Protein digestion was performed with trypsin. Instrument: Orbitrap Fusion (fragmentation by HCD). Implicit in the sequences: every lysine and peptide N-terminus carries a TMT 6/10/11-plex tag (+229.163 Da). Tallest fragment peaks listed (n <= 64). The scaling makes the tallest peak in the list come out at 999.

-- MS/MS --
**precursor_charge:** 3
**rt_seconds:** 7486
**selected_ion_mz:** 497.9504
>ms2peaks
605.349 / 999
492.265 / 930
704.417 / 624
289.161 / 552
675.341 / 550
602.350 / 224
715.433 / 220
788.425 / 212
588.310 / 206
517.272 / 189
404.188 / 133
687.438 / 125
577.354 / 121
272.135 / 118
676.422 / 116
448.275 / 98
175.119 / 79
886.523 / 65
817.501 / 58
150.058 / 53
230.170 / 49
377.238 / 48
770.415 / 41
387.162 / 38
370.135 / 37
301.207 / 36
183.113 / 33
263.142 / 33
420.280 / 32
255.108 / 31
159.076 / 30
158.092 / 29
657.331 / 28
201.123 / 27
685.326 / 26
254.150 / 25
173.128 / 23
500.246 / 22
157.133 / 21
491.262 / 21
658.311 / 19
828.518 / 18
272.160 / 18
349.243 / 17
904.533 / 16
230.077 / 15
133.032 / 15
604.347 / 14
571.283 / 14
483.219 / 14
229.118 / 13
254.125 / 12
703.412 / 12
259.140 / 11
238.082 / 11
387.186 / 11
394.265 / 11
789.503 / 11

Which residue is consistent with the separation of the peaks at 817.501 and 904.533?
A difference of 87.032 is observed; it matches serine (S), residue mass 87.032.

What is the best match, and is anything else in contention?
FDLVLSALDNR 99%

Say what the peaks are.
ion	m/z
y1-NH3+	158.092
int SA	159.076
int LS-CO	173.128
y1+	175.119
int LS-H2O	183.113
int LS	201.123
int DL	229.118
int DN	230.077
intact tag	230.170
int LSA-H2O	254.150
y4++	259.140
y2-NH3+	272.135
int LSA	272.160
y2+	289.161
a1+	349.243
b1+	377.238
y3-NH3+	387.162
int SALD	387.186
y3+	404.188
b2+	492.265
y4-NH3+	500.246
y4+	517.272
y5-NH3+	571.283
a3+	577.354
y5+	588.310
b3+	605.349
y6-H2O+	657.331
y6-NH3+	658.311
y6+	675.341
a4+	676.422
b4+	704.417
y7-H2O+	770.415
y7+	788.425
a5+	789.503
b5+	817.501
b6-H2O+	886.523
b6+	904.533

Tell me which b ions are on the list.
b1, b2, b3, b4, b5 and b6.

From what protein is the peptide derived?
SUMO-activating enzyme subunit (Uba2, Q7KJV6), residues 111 to 121.

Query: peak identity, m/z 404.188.
m/z 404.188 corresponds to y3+, i.e. the last 3 residues (DNR), charge 1+.

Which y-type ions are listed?
y1, y2, y3, y4, y5, y6 and y7.